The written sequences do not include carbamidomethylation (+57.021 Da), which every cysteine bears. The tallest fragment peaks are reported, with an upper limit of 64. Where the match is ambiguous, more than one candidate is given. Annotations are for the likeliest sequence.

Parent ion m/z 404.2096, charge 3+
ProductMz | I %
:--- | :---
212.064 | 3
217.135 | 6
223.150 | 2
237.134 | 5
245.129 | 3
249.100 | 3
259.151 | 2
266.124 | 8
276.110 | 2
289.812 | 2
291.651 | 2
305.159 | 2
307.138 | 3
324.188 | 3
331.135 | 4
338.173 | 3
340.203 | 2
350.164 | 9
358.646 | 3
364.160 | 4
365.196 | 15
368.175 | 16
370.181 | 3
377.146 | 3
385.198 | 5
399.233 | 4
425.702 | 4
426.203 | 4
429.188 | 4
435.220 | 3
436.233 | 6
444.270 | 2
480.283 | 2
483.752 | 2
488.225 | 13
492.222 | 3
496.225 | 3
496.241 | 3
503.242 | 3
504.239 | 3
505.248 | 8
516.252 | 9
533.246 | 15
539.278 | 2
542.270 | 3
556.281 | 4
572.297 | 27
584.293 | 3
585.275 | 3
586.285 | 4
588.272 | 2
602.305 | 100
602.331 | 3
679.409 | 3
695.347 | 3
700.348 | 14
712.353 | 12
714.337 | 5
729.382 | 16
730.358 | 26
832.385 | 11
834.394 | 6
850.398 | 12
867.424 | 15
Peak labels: y4 (436.23), y5 (505.25), y6 (602.31), y7 (730.36), y8 (867.42), y8(3+) (289.81), y9(2+) (483.75), b2 (245.13), b5(2+) (305.16), y5-NH3 (488.23), y6-H2O (584.29), y6-NH3 (585.28), y7-H2O (712.35), y8-NH3 (850.40), y8-NH3(2+) (425.70), a2 (217.14), int(VH) (237.13), int(HQ) (266.12), int(MVH) (368.18), y8-NH3(2+) isotope (426.20)
Putative peptide: IMVHQPS[Dehydrated]GGFR (0.90)
Mods: dehydration on S7; Chemical formula: C54H83N17O13S; Calculated monoisotopic mass: 1209.6077 Da; Mass error: -0.6 ppm; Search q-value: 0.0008; Protein match: ATP-dependent Clp protease proteolytic subunit (clpP, B8GX16); Taxon: Caulobacter vibrioides; Order taken from the database: I1-M2, G8-R11

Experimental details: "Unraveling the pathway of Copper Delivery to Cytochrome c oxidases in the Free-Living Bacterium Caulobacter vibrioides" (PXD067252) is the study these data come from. Species of origin: Caulobacter vibrioides NA1000. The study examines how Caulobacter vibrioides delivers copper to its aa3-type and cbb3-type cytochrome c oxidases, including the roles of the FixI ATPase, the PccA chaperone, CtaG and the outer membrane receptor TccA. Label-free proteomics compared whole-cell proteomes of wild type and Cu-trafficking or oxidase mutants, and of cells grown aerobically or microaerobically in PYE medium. Experimental condition: strain: NA1000; material: whole cells. Digestion of the proteins employed trypsin. Data acquired on timsTOF Pro.